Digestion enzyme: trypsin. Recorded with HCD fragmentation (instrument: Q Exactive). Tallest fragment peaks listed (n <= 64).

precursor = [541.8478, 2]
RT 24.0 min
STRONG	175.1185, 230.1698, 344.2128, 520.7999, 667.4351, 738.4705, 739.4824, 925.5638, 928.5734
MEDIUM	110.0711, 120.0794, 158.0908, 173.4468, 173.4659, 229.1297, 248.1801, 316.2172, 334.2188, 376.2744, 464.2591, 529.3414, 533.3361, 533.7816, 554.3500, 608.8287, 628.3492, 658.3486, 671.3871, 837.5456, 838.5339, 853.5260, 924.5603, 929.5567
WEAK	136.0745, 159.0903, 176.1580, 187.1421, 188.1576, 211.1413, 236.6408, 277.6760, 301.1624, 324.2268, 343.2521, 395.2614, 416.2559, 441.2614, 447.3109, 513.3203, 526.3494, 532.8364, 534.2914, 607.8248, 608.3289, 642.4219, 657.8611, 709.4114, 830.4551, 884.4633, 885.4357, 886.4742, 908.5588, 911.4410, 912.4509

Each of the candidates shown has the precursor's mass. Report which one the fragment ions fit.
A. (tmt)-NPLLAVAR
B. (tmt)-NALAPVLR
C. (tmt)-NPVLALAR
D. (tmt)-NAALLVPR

Pick A, (tmt)-NPLLAVAR.

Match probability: 99%
Fragment matches: 158.09 [y1-NH3], 175.12 [y1], 229.13 [y2-NH3], 230.17 [cleaved tag], 316.22 [a1], 324.23 [int(PLL)], 344.21 [b1], 395.26 [int(PLLA)], 416.26 [y4], 441.26 [b2], 526.35 [a3], 529.34 [y5], 532.84 [p-H2O^2+], 533.34 [p-NH3^2+], 554.35 [b3], 642.42 [y6], 667.44 [b4], 738.47 [b5], 739.48 [y7], 837.55 [b6], 908.56 [b7]